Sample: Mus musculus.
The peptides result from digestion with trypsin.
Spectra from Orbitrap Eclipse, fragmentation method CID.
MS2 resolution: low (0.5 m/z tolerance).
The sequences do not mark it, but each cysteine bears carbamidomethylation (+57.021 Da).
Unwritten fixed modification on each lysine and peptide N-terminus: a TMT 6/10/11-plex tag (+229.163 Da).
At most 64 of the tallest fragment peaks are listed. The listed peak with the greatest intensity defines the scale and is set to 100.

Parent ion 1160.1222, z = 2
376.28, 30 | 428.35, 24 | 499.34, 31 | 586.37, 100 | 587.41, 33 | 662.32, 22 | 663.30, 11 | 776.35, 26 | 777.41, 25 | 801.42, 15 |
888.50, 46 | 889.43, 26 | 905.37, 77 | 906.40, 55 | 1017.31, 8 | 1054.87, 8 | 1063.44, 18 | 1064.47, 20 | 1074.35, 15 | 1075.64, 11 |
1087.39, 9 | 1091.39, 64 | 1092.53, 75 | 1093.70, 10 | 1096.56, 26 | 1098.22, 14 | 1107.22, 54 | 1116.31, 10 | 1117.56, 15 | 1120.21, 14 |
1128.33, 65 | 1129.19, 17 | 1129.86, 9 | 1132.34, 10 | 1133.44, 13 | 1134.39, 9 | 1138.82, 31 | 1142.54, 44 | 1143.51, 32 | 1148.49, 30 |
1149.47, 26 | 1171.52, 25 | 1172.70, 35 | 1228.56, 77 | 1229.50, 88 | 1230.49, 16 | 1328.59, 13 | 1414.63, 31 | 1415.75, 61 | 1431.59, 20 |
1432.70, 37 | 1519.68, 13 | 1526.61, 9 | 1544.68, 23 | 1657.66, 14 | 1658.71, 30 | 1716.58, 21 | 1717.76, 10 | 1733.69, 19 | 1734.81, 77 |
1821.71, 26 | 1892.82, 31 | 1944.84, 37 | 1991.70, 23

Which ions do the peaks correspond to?
376.28 is y1 | 428.35 is b2 | 499.34 is b3 | 586.37 is y3 | 587.41 is y3 M+1 | 662.32 is b4 | 663.30 is b4 M+1 | 776.35 is b5 | 801.42 is y5 | 888.50 is y6 | 889.43 is y6 M+1 | 905.37 is b6 | 906.40 is b6 M+1 | 1063.44 is a7 | 1074.35 is b7-NH3 or y8 | 1091.39 is b7 | 1148.49 is b8 | 1149.47 is b8 M+1 | 1171.52 is y9 | 1228.56 is y10 | 1414.63 is y11 | 1431.59 is b11 | 1526.61 is y12-NH3 | 1657.66 is y13 | 1733.69 is b14

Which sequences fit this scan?
VVAYNEWGPGESSQPIK
ID confidence: 0.99
Alternative assignments: nothing close

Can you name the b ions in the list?
b2, b3, b4, b5, b6, b7, b8, b11 and b14.

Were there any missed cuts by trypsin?
None were missed.